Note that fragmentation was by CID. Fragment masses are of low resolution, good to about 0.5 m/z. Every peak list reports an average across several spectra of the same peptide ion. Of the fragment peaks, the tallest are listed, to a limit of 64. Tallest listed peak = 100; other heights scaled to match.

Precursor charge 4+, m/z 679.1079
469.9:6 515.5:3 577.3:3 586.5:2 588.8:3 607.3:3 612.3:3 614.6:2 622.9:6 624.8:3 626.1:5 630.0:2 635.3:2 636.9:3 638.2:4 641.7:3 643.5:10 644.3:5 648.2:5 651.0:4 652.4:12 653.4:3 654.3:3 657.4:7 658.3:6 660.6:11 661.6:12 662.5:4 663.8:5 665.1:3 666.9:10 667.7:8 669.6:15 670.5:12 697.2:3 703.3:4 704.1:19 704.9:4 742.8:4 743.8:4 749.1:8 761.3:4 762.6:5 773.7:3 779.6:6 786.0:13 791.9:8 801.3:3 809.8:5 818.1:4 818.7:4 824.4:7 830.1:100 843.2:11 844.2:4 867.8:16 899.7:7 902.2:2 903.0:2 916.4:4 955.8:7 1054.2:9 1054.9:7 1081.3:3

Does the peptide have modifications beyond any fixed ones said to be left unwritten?
Modifications to report: none.

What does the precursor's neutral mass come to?
Using (m/z − 1.00728) × 4, the mass is 2712.402 Da.

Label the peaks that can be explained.
b5 at 607.3, y11++ at 704.1, y20+++ at 830.1, y13++ at 843.2, y21+++ at 867.8, y17++ at 1054.2

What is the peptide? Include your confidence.
LIDQHPVILYDPIHEYVNHELR, 99%

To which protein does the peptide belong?
Inositol-1,4,5-trisphosphate 5-phosphatase 1 (syj1, O43001), residues 525 to 546.

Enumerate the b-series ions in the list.
b5.

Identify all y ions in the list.
y11, y13, y17, y20 and y21.

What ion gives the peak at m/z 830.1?
Assignment for m/z 830.1: y20+++, i.e. the last 20 residues (DQHPVILYDPIHEYVNHELR), charge 3+.